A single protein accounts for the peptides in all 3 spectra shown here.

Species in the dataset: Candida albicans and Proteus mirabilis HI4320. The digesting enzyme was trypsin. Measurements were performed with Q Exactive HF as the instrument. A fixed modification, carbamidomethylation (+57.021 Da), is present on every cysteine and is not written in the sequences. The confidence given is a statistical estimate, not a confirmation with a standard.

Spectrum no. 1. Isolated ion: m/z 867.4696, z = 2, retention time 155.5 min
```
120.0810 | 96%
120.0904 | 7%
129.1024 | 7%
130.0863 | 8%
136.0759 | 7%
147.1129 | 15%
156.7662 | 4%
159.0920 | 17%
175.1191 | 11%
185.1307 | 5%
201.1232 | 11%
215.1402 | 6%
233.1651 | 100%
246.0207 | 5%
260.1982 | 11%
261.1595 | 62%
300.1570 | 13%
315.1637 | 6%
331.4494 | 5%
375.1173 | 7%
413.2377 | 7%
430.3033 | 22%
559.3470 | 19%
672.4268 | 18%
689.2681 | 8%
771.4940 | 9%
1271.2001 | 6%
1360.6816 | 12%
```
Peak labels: 147.1129 [y1]; 260.1982 [y2]; 430.3033 [y4]; 559.3470 [y5]; 672.4268 [y6]; 771.4940 [y7]; 1360.6816 [y13]; 261.1595 [b2]; 129.1024 [y1-H2O]; 130.0863 [y1-NH3]; 233.1651 [a2]; 201.1232 [int LS]; 300.1570 [int IEG]; 315.1637 [int SQV]; 375.1173 [int SGDD]; 413.2377 [int IEGL]; 120.0810 [immonium F]
Sequences that fit:
1) LFLSGDDSQVIEGLIK, secure

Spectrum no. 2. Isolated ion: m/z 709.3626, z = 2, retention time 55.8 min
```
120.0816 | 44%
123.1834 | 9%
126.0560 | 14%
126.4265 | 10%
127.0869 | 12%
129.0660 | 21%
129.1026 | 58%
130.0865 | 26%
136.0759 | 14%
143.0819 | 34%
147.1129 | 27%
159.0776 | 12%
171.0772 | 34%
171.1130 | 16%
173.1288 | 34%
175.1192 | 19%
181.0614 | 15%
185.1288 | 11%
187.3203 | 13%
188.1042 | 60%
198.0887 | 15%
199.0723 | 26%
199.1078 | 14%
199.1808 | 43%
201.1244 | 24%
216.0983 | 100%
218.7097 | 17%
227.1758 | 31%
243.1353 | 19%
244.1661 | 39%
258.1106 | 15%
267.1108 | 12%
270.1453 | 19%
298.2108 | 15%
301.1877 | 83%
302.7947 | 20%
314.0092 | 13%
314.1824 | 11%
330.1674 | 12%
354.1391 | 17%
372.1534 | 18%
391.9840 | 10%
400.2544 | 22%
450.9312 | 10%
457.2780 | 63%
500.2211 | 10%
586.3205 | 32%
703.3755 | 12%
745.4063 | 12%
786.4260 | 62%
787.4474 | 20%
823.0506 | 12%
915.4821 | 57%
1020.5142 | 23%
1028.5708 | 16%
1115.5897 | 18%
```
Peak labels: 147.1129 [y1]; 244.1661 [y2]; 301.1877 [y3]; 400.2544 [y4]; 457.2780 [y5]; 586.3205 [y6]; 915.4821 [y9]; 1028.5708 [y10]; 1115.5897 [y11]; 216.0983 [b2]; 129.1026 [y1-H2O]; 130.0865 [y1-NH3]; 198.0887 [b2-H2O]; 199.0723 [b2-NH3]; 372.1534 [b4-H2O]; 188.1042 [a2]; 173.1288 [int SL-CO]; 201.1244 [int SL]; 243.1353 [int LE]; 330.1674 [int SLE]
Sequences that fit:
1) NTSSLESIEGVGPK, secure

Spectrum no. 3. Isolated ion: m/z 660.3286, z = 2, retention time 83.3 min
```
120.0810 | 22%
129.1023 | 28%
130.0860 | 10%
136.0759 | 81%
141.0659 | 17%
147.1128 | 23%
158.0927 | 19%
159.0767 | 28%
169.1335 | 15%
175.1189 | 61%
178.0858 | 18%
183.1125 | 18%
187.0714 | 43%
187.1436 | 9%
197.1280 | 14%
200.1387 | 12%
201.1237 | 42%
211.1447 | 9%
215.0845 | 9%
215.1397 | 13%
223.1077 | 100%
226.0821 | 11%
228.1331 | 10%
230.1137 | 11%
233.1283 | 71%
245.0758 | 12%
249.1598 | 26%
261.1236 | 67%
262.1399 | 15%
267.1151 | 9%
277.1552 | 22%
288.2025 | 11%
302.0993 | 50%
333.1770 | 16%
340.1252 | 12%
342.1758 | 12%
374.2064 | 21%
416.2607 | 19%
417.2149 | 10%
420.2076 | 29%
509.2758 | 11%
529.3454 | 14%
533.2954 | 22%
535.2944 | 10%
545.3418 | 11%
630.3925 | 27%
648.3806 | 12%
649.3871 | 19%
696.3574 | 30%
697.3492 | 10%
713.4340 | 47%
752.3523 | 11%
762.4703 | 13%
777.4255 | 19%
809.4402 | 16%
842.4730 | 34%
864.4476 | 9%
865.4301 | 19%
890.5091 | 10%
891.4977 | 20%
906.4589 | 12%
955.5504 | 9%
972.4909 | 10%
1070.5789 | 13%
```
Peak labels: 147.1128 [y1]; 262.1399 [y2]; 333.1770 [y3]; 420.2076 [y4]; 533.2954 [y5]; 696.3574 [y6]; 809.4402 [y7]; 129.1023 [y1-H2O]; 130.0860 [y1-NH3]; 223.1077 [a2]; 374.2064 [int PYI]; 136.0759 [immonium Y]
Sequences that fit:
1) SYPYIYLSADK, secure
Probably co-isolated: GEDLEM[Oxidation]TIQLR (2+), giving 175.1189 [y1]; 187.0714 [b2]; 288.2025 [y2]; 302.0993 [b3]; 416.2607 [y3]; 529.3454 [y4]; 630.3925 [y5]; 777.4255 [y6]

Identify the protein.
UvrABC system protein C (uvrC, B4EXV4, Proteus mirabilis).

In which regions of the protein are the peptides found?
SYPYIYLSADK (101-111), LFLSGDDSQVIEGLIK (197-212), NTSSLESIEGVGPK (554-567).

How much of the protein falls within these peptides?
41 of 610 residues, which is 7%.